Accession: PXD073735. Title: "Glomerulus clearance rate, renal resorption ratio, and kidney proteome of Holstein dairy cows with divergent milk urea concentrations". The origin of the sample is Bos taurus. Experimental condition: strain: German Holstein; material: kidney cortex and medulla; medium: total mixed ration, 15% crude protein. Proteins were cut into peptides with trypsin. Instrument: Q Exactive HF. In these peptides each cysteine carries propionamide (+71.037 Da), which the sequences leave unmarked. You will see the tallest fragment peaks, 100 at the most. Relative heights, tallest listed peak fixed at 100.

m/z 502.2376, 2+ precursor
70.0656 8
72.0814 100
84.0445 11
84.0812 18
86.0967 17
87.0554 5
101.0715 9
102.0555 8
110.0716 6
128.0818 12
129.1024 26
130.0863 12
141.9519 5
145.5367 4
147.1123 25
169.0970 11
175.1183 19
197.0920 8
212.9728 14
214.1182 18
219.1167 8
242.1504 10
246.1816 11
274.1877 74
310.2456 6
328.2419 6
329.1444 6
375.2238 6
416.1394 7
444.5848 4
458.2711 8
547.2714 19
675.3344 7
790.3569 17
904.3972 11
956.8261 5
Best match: VNDQGDEVK
Estimated confidence: 0.99
PTMs: none
Molecular formula: C40H66N12O18
Calculated mass: 1002.4618 Da
Bond coverage: 7 of 8
Species: Bos taurus
Observed mass: 1002.461 Da
Termini: one end was not made by the enzyme
Annotated peaks: 72.0814 is imm V, 84.0445 is imm E-H2O, 84.0812 is imm K-NH3, 87.0554 is imm N, 101.0715 is imm Q, 102.0555 is imm E, 129.1024 is y1-H2O, 130.0863 is y1-NH3, 147.1123 is y1, 197.0920 is b2-NH3, 214.1182 is b2, 246.1816 is y2, 329.1444 is b3, 375.2238 is y3, 416.1394 is internal-DQGD, 547.2714 is y5, 675.3344 is y6, 790.3569 is y7, 904.3972 is y8